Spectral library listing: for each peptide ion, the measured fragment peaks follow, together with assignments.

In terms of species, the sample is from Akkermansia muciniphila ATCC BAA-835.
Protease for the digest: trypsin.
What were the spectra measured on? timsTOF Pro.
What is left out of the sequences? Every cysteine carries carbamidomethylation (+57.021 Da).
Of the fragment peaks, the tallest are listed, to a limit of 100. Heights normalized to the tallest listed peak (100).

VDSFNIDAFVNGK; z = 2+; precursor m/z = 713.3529
208.047	2.7
215.100	7.6 [b2]
215.106	7.6
241.095	4.0
272.176	2.4
302.134	18.0 [b3]
305.123	2.7
318.177	39.2 [y3]
329.150	2.4
343.161	2.5 [int(NID)]
349.148	5.6 [int(SFN)]
400.220	6.3 [y4-NH3]
403.199	17.3
415.708	2.6
417.247	20.6 [y4]
421.209	13.6 [a4]
431.188	13.9 [b4-H2O]
434.231	2.9
439.175	3.6
446.167	5.0
449.203	7.6 [b4]
453.248	2.9
462.237	9.3 [int(SFNI)]
464.179	5.9 [int(DSFN)]
465.233	3.1
489.255	3.1 [y9^2]
500.212	5.9
501.198	5.5
517.259	3.4
518.224	8.8
520.261	4.0
525.292	6.4
528.210	2.3
544.234	7.4
546.218	26.3 [b5-NH3]
549.267	3.3
552.786	3.4
555.627	2.4
557.276	2.5
559.254	2.9
561.262	3.3
563.242	29.0 [b5]
563.286	6.0
564.313	24.7 [y5]
574.316	4.0
577.263	5.9
589.278	3.9
597.302	2.5 [y11-H2O^2]
597.806	5.2
599.846	2.9
606.827	2.4
611.314	5.1
613.845	11.4
614.309	7.5
618.324	2.8 [y6-NH3]
622.306	3.0
631.303	8.4
635.350	31.1 [y6]
646.313	3.4
649.308	5.5
649.341	2.8
658.323	6.1 [b6-H2O]
659.301	15.4 [b6-NH3]
664.787	3.4
667.645	3.2
676.308	6.1
676.328	26.8 [b6]
692.399	3.3
705.370	2.4
705.476	2.7
706.325	2.6
715.386	4.2
732.368	4.9 [y7-H2O]
733.350	4.2 [y7-NH3]
750.374	100.0 [y7]
774.331	2.4 [b7-NH3]
775.409	3.4
791.353	8.5 [b7]
834.397	4.7 [a8]
840.520	2.6
844.388	2.8 [b8-H2O]
845.367	2.8 [b8-NH3]
862.388	3.2 [b8]
863.431	2.4
863.454	38.1 [y8]
909.430	2.5
934.439	2.7
960.473	4.1 [y9-NH3]
977.501	44.4 [y9]
992.444	4.2 [b9-NH3]
1009.444	3.5 [b9]
1124.566	17.7 [y10]
1183.577	3.3
1211.621	21.4 [y11]
1326.634	6.0 [y12]
1407.681	35.5
1424.756	91.5
1425.694	75.4 [precursor]
1427.575	4.5
1427.659	15.8
Assignment confidence: 0.99

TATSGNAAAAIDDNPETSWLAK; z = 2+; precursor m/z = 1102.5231
401.181	1.2
413.160	1.2
502.219	1.0
517.312	4.4 [y4]
526.246	1.3
568.237	1.2
585.249	7.0
603.268	6.0 [b7]
604.345	1.4 [y5]
646.313	1.0 [a8]
656.285	4.8
659.290	1.2
674.310	6.3 [b8]
705.387	1.2 [y6]
717.349	1.3 [a9]
727.335	3.1 [b9-H2O]
728.313	2.6 [b9-NH3]
745.339	6.6 [b9]
788.392	1.2
798.360	2.3 [b10-H2O]
816.378	7.2 [b10]
818.382	1.4
911.444	1.5 [b11-H2O]
929.463	9.6 [b11]
1045.527	1.3 [y9]
1275.579	1.5 [y11]
1287.591	1.7
1930.915	1.5 [y19]
2031.955	5.5 [y20]
2185.000	5.3
2189.032	2.0
2204.043	100.0 [precursor]
Assignment confidence: 0.99

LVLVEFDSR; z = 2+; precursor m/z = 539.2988
213.162	5.1 [b2]
262.151	14.7 [y2]
271.138	1.0
321.171	1.7
322.156	1.0
326.241	22.5 [b3]
332.124	1.2
342.202	4.7 [int(LVE)]
346.104	1.8
346.699	1.5
369.697	1.2
374.135	3.1
374.687	1.1
375.487	1.2
377.179	2.9 [y3]
397.315	1.3 [a4]
404.235	1.5
409.215	1.4
417.261	1.1
418.221	1.3
423.220	2.6
425.309	3.6 [b4]
433.223	1.2 [y7^2]
433.724	1.6
441.268	2.7 [int(VLVE)]
443.164	1.4
446.254	2.4
446.270	2.1
473.214	1.5
486.288	1.0
488.313	1.3
489.208	3.4
490.738	1.2
507.209	1.4
507.768	1.2
517.256	1.4
521.250	1.0
523.261	1.3
523.280	2.2
524.245	27.3 [y4]
525.230	1.8
530.297	1.7 [precursor-H2O^2]
541.308	2.0
555.355	1.4
574.294	1.9
576.307	1.1
588.342	1.8
600.323	1.4
619.234	1.2
635.274	3.8 [y5-H2O]
636.264	2.8 [y5-NH3]
636.356	1.6
637.328	2.1
637.351	1.1
653.221	1.3
653.283	100.0 [y5]
654.232	1.3
662.260	1.2
662.318	1.1
676.369	5.2
684.312	1.1
689.325	1.4
690.330	1.9
724.374	1.3
729.805	1.5
735.320	1.2 [y6-NH3]
738.382	3.7
752.354	83.1 [y6]
753.330	7.6
761.415	2.7
767.390	1.1
832.484	2.0
864.473	3.2
865.437	96.5 [y7]
882.435	1.3
891.368	1.5
964.503	4.4 [y8]
978.483	1.1
Assignment confidence: 0.99